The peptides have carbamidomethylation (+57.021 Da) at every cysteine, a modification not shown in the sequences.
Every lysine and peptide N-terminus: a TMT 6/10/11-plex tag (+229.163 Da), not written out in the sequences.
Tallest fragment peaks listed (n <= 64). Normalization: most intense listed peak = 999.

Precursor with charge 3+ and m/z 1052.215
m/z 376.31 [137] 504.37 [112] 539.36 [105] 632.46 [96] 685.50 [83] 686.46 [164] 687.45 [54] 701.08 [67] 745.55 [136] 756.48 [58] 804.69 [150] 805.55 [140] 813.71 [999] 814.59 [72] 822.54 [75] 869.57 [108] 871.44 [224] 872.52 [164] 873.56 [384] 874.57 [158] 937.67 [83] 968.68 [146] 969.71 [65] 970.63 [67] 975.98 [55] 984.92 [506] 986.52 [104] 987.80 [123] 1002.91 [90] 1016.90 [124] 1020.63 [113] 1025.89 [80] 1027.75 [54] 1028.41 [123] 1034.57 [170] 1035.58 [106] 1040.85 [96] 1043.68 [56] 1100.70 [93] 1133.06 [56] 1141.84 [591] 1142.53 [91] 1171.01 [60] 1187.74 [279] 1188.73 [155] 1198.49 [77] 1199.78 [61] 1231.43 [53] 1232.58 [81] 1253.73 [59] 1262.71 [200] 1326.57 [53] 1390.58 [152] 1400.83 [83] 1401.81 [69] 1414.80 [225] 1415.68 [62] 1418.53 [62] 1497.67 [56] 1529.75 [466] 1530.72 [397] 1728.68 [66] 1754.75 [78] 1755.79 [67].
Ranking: {"SN[Ammonia-loss]GTIALVDDSEDPGANVSNIQLQQK": "likely, 70%"}
Measured neutral mass: 3153.623 Da
Peaks accounted for:
376.31 y1+
504.37 y2+
632.46 y3+
745.55 y4+
873.56 y5+
986.52 y6+
1100.70 y7+
1187.74 y8+
1400.83 y10+
701.08 y10++
813.71 y13++
871.44 y14++
685.50 b5+
756.48 b6+
869.57 b7+
1414.80 b12+
1529.75 b13+
1754.75 b16+
984.92 b18++
1141.84 b21++
1390.58 b25++
1027.75 y17-H2O++
968.68 b8+ or y6-H2O+
874.57 y5+ 13C
1188.73 y8+ 13C
1401.81 y10+ 13C
1415.68 b12+ 13C
1530.72 b13+ 13C
1755.79 b16+ 13C

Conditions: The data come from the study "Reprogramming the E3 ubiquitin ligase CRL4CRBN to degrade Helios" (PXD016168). The sample derives from Homo sapiens. The sample: run type: fraction series; strain: Jurkat; material: cells; health: T-cell acute lymphoblastic leukemia cell line; time: 4 hours; tmt channels: vehicle (DMSO) x3, ALV1 1 µM, ALV2 1 µM; fraction: 9. enzyme=trypsin. Instrument: Orbitrap Fusion Lumos; fragmentation: CID. Fragment m/z values are accurate only to about 0.5.